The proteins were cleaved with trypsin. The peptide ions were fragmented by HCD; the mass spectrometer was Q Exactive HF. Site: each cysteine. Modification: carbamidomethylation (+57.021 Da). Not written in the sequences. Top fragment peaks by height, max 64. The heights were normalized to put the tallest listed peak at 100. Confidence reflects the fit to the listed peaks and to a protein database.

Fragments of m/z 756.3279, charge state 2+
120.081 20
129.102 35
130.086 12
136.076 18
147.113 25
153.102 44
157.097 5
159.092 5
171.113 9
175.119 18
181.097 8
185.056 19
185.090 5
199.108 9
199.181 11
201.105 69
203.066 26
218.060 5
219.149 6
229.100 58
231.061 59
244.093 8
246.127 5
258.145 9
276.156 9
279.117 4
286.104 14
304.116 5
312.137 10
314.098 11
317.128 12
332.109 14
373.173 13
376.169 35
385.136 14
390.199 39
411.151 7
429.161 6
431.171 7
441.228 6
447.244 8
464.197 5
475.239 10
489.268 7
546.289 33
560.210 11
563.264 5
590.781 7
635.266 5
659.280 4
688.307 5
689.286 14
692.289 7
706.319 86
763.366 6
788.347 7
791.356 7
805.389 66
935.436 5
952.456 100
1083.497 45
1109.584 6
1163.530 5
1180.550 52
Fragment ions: y1 at 147.113, y2 at 276.156, y3 at 390.199, y4 at 489.268, y5 at 546.289, y6 at 706.319, y7 at 805.389, y8 at 952.456, y9 at 1083.497, y10 at 1180.550, y10²⁺ at 590.781, b2 at 231.061, b3 at 332.109, b4 at 429.161, y1-H2O at 129.102, y1-NH3 at 130.086, y2-H2O at 258.145, y3-NH3 at 373.173, y6-H2O at 688.307, y6-NH3 at 689.286, y8-NH3 at 935.436, y10-NH3 at 1163.530, b3-H2O at 314.098, b4-H2O at 411.151, a2 at 203.066, a3 at 304.116, int(GV) at 157.097, int(TP-CO) at 171.113, int(TP-H2O) at 181.097, int(TP) at 199.108, int(PM-CO) at 201.105, int(CG) at 218.060, int(PM) at 229.100, int(NE) at 244.093, int(MF) at 279.117, int(VCG) at 317.128, int(PMF) at 376.169, int(CGVN) at 431.171, int(FVCG) at 464.197, int(PMFV) at 475.239, int(PMFVC) at 635.266, int(PMFVCG) at 692.289, F immonium at 120.081
Assignment: DDTPMFVCGVNEK
Certainty: 99%
Modifications: only the fixed ones
Elemental formula: C63H98N16O23S2
Explained intensity: 81%
Precursor neutral mass: 1510.641 Da